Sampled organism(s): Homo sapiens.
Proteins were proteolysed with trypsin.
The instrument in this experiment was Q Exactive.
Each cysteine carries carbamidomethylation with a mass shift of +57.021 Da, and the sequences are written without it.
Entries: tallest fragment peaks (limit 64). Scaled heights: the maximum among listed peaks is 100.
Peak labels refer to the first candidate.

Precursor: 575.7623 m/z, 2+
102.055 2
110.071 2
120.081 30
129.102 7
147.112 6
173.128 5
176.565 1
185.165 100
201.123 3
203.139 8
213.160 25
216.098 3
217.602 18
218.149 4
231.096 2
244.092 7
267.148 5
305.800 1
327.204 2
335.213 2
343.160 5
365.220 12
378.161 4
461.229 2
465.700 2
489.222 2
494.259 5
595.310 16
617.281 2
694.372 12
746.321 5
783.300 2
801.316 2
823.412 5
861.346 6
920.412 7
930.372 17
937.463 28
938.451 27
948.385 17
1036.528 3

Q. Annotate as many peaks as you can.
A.
102.055 imm E
110.071 imm H
120.081 imm F
203.139 y2
267.148 a2
461.229 a4
489.222 b4
617.281 b6
746.321 b7
861.346 b8
930.372 b9-H2O
948.385 b9

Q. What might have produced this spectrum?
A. FFGHGAEDSLA - 0.99

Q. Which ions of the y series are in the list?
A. y2.